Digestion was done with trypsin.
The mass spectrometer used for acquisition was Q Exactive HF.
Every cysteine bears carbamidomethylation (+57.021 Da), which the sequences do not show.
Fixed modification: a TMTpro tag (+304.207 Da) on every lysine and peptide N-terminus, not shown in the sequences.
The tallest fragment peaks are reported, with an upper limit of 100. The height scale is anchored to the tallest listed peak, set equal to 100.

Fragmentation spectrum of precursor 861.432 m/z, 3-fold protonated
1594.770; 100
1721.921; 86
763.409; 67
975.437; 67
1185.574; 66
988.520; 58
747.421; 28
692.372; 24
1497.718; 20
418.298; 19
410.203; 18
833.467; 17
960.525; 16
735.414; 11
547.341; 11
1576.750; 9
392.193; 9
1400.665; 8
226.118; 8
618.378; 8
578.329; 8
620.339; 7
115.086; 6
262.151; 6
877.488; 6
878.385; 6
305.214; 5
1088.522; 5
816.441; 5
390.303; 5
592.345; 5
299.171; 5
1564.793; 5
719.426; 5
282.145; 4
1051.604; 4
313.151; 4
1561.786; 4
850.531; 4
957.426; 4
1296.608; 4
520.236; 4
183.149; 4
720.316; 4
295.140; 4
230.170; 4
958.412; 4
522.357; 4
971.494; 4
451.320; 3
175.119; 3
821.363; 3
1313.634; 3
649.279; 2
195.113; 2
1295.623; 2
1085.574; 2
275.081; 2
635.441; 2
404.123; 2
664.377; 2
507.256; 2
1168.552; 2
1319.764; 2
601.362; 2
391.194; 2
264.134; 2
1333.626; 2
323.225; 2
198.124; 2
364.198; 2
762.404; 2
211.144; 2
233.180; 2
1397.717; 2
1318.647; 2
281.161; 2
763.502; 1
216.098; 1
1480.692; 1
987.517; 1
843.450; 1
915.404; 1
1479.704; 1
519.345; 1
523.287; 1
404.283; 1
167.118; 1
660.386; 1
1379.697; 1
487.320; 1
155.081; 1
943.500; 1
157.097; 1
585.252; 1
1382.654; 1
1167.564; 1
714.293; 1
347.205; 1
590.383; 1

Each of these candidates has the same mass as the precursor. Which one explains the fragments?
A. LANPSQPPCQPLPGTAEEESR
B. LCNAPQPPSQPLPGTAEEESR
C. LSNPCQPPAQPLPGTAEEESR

B fits best. Compare the matched b and y ions: 14 for A, 22 for B and 14 for C.

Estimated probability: 99%
Assignments: y1 at 175.119 | y2 at 262.151 | y3 at 391.194 | y4 at 520.236 | y5 at 649.279 | y6 at 720.316 | y7 at 821.363 | y8 at 878.385 | y9 at 975.437 | y10 at 1088.522 | y11 at 1185.574 | y12 at 1313.634 | y13 at 1400.665 | y14 at 1497.718 | y15 at 1594.770 | b1 at 418.298 | b2 at 578.329 | b3 at 692.372 | b4 at 763.409 | b6 at 988.520 | b7 at 1085.574 | b10 at 1397.717 | y9-H2O at 957.426 | y9-NH3 at 958.412 | y11-H2O at 1167.564 | y11-NH3 at 1168.552 | y12-H2O at 1295.623 | y12-NH3 at 1296.608 | y13-H2O at 1382.654 | y14-H2O at 1479.704 | y14-NH3 at 1480.692 | y15-H2O at 1576.750 | b6-NH3 at 971.494 | b10-H2O at 1379.697 | a1 at 390.303 | a3 at 664.377 | a4 at 735.414 | a6 at 960.525 | PG internal at 155.081 | PP-CO internal at 167.118 | PL-CO internal at 183.149 | PP internal at 195.113 | PQ-CO internal at 198.124 | PL internal at 211.144 | SQ internal at 216.098 | PQ internal at 226.118 | PPS-H2O internal at 264.134 | CN internal at 275.081 | PPS internal at 282.145 | PSQ-H2O internal at 295.140 | PSQ internal at 313.151 | QPPS internal at 410.203 | PQPPS internal at 507.256 | PSQPL internal at 523.287 | PGTAEE internal at 585.252 | PPSQPL internal at 620.339 | intact tag at 305.214